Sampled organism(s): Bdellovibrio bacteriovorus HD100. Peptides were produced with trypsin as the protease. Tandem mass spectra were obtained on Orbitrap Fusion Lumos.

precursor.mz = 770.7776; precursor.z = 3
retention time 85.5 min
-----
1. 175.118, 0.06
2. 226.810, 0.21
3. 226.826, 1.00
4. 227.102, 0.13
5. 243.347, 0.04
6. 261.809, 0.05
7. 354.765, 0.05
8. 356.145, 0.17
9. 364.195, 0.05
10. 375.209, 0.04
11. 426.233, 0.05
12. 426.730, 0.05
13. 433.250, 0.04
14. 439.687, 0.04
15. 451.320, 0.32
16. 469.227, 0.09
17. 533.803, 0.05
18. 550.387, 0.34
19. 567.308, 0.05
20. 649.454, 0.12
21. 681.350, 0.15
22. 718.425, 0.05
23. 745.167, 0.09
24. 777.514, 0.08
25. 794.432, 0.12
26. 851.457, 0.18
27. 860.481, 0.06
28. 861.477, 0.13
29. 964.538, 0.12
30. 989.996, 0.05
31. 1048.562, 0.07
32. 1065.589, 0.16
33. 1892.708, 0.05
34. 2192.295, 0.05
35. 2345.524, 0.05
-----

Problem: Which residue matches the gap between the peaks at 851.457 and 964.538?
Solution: The observed gap, 113.081, agrees with the residue mass of leucine or isoleucine (L/I), 113.084.

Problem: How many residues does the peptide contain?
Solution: Length: 15 residues.

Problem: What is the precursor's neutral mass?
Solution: From (m/z − 1.00728) × 3 we get 2309.311 Da.

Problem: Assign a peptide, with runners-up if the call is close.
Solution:
1. (tmtpro)-FDNIGLTPEELQVVK(tmtpro) [0.99]

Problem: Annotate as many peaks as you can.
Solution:
ion	m/z
y_2	550.387
y_1	451.320
b_5	851.457
internal PEE	356.145
b_7	1065.589
b_3	681.350
y_3	649.454
b_4	794.432
b_6	964.538
internal PEEL	469.227
y_4	777.514
b_7-NH3	1048.562
b_2	567.308

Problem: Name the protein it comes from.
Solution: EcxA zinc-binding domain-containing protein (Bd0607, Q6MQ74), residues 667 to 681.

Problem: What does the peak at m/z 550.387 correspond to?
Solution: m/z 550.387 corresponds to y_2, i.e. the last 2 residues (VK), charge 1+.

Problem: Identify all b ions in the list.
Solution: b2, b3, b4, b5, b6 and b7.

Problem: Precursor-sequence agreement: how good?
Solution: Against the calculated m/z of 770.7782, the error is -0.8 ppm.